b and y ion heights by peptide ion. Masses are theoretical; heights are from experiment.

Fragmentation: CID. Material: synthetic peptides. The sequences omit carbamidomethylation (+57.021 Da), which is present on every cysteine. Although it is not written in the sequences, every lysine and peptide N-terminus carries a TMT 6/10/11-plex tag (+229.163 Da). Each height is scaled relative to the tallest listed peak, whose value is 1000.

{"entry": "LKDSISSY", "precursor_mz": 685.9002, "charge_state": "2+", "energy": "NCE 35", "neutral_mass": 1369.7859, "msms": [[343.254, 103, "b1+"], [451.789, 758, "b4++"], [508.331, 827, "b5++"], [551.847, 1000, "b6++"], [595.363, 724, "b7++"], [671.288, 138, "y6+"], [700.512, 34, "b2+"], [815.539, 138, "b3+"], [902.571, 69, "b4+"], [1015.655, 138, "b5+"], [1028.546, 172, "y7+"], [1102.687, 34, "b6+"]]}

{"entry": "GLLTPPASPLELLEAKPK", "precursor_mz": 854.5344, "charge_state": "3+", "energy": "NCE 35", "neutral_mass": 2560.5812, "msms": [[287.192, 65, "b1+"], [376.276, 306, "y1+"], [400.276, 274, "b2+"], [415.797, 48, "y3++"], [451.315, 145, "y4++"], [473.328, 1000, "y2+"], [513.360, 371, "b3+"], [515.837, 48, "y5++"], [572.379, 81, "y6++"], [614.407, 919, "b4+"], [628.921, 81, "y7++"], [693.442, 113, "y8++"], [711.460, 65, "b5+"], [749.984, 645, "y9++"], [798.510, 290, "y10++"], [808.513, 129, "b6+"], [830.586, 274, "y3+"], [842.026, 113, "y11++"], [877.545, 32, "y12++"], [879.550, 129, "b7+"], [901.624, 323, "y4+"], [926.071, 97, "y13++"], [966.582, 387, "b8+"], [974.598, 887, "y14++"], [1025.122, 194, "y15++"], [1030.666, 339, "y5+"], [1045.137, 887, "b16++"], [1081.664, 129, "y16++"], [1093.664, 81, "b17++"], [1138.206, 65, "y17++"], [1143.750, 161, "y6+"], [1176.719, 48, "b10+"], [1256.834, 65, "y7+"], [1305.762, 65, "b11+"], [1385.877, 32, "y8+"], [1418.846, 32, "b12+"], [1531.930, 32, "b13+"], [1596.014, 48, "y10+"], [1660.972, 48, "b14+"], [1732.009, 16, "b15+"]]}

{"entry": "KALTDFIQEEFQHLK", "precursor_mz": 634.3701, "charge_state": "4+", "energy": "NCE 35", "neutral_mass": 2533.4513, "msms": [[294.218, 20, "b1++"], [313.713, 240, "y3++"], [329.736, 40, "b2++"], [376.276, 640, "y1+"], [377.742, 130, "y4++"], [386.278, 90, "b3++"], [387.215, 40, "y7+++"], [436.802, 50, "b4++"], [451.276, 110, "y5++"], [489.360, 710, "y2+"], [494.316, 530, "b5++"], [515.798, 170, "y6++"], [554.961, 20, "y11+++"], [567.850, 280, "b6++"], [580.319, 50, "y7++"], [587.428, 40, "b1+"], [588.644, 30, "y12+++"], [624.392, 310, "b7++"], [626.419, 420, "y3+"], [644.348, 20, "y8++"], [650.017, 90, "y14+++"], [658.465, 20, "b2+"], [682.707, 380, "b13+++"], [688.421, 270, "b8++"], [700.890, 40, "y9++"], [720.402, 320, "b14+++"], [752.942, 320, "b9++"], [754.477, 100, "y4+"], [771.549, 20, "b3+"], [774.425, 130, "y10++"], [817.464, 1000, "b10++"], [831.938, 50, "y11++"], [872.597, 20, "b4+"], [882.462, 100, "y12++"], [890.998, 160, "b11++"], [901.546, 60, "y5+"], [939.004, 20, "y13++"], [955.027, 490, "b12++"], [974.523, 10, "y14++"], [987.624, 30, "b5+"], [1030.588, 20, "y6+"], [1134.692, 10, "b6+"], [1247.776, 40, "b7+"]]}